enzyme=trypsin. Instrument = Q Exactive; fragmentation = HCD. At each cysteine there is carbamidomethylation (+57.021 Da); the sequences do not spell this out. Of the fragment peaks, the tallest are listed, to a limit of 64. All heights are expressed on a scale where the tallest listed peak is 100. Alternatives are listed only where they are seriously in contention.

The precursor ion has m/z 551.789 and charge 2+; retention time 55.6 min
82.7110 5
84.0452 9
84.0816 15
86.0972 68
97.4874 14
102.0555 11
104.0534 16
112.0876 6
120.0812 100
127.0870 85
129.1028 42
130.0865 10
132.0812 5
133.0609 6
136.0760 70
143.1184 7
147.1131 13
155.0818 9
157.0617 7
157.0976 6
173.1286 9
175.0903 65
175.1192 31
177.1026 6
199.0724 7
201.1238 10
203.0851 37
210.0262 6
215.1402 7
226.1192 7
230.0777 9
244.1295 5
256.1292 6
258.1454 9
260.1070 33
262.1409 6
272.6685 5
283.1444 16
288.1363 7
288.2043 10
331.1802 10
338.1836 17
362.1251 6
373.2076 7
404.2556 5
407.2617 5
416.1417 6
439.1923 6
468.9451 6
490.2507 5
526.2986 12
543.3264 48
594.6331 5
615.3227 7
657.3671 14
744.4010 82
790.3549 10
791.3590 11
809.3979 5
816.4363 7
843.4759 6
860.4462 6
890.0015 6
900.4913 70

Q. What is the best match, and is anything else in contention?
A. AMGVSNPSALR
Match confidence: 0.99
Could also be: -

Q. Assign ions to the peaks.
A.
744.4010: y7
900.4913: y9
86.0972: imm L/I
175.0903: a2
543.3264: y5
129.1028: internal GV-CO
203.0851: b2
260.1070: b3
175.1192: y1
104.0534: imm M
657.3671: y6
526.2986: y5-NH3
288.2043: y2
288.1363: internal MGV
226.1192: internal GVS-H2O
157.0976: internal GV
256.1292: internal PSA
843.4759: y8
112.0876: imm R-NH3
244.1295: internal GVS

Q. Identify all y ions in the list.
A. y1, y2, y5, y6, y7, y8 and y9.

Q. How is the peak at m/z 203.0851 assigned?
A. m/z 203.0851 is labelled b2, which refers to the first 2 residues (AM), charge 1+.